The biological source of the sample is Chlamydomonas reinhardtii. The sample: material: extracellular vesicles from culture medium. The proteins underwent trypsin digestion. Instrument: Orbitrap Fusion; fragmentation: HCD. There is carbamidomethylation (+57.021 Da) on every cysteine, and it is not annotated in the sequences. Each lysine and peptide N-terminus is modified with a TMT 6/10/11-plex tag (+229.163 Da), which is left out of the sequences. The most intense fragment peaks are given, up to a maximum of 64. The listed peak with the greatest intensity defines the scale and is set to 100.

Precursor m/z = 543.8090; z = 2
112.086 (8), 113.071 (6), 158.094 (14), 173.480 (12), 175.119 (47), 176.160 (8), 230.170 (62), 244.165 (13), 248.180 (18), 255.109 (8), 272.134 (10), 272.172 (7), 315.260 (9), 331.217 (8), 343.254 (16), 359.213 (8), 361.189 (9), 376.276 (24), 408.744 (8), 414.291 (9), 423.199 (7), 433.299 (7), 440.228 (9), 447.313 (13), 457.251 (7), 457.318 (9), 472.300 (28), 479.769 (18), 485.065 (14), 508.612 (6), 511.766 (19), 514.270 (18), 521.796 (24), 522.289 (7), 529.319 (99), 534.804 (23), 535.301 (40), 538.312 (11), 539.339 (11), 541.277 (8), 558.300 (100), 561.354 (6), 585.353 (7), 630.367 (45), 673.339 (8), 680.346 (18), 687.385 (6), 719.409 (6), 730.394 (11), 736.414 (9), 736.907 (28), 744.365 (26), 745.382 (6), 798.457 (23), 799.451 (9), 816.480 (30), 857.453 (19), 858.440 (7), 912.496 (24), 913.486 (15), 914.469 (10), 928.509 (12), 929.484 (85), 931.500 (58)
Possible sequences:
1. LADTPANR - 99%
Bond coverage: 6 of 7 | Protein: Uncharacterized protein (CHLRE_09g417200v5, A8J538) | Residues: 34-41 | Species: Chlamydomonas reinhardtii | Measured neutral mass: 1085.603 Da | Specificity: one end was not made by the enzyme | Residues the ladder does not order: P5-A6
Peak identities: {"558.30": "y5", "529.32": "b3", "230.17": "cleaved tag", "175.12": "y1", "630.37": "b4", "535.30": "precursor-NH3++", "744.37": "y7", "912.50": "b7", "534.80": "precursor-H2O++", "798.46": "b6", "343.25": "b1", "158.09": "y1-NH3", "272.13": "y2-NH3", "315.26": "a1", "440.23": "y4-NH3", "414.29": "b2", "112.09": "imm(R-NH3)", "541.28": "y5-NH3", "457.25": "y4"}